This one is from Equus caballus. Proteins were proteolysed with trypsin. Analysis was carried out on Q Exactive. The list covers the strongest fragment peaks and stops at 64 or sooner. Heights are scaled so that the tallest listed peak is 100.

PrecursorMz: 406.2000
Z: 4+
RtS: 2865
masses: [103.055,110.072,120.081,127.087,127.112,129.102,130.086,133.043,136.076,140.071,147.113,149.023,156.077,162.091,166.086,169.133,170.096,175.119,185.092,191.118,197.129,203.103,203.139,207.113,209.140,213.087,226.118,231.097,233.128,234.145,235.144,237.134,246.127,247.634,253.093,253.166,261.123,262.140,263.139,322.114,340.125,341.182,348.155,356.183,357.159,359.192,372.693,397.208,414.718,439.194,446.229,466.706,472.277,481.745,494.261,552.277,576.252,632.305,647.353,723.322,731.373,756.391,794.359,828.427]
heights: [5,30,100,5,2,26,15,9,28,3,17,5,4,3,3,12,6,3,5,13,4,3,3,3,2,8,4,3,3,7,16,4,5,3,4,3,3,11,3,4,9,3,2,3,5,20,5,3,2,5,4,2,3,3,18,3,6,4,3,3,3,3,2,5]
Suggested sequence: AFSDHVHPVC(cam)LPDK - very strong, 99%
Mods: carbamidomethylation on C10
Molecular formula: C72H108N20O21S
Backbone bonds with an ion: 7 of 13
Taxon: Equus caballus
Precursor neutral mass: 1620.771 Da
Explained peaks:
110.072 imm(H)
120.081 imm(F)
129.102 y1-H2O
130.086 y1-NH3
133.043 imm(C(cam))
147.113 y1
169.133 internal PV-CO
185.092 internal PD-CO
191.118 a2
197.129 internal PV
209.140 internal HV-CO
213.087 internal PD
237.134 internal HV
253.093 internal DH
262.140 y2
322.114 internal SDH-H2O
340.125 internal SDH
341.182 y3-H2O
357.159 internal PVC(cam)
359.192 y3
414.718 y7²⁺
439.194 internal SDHV
472.277 y4
632.305 y5
731.373 y6
794.359 b7
828.427 y7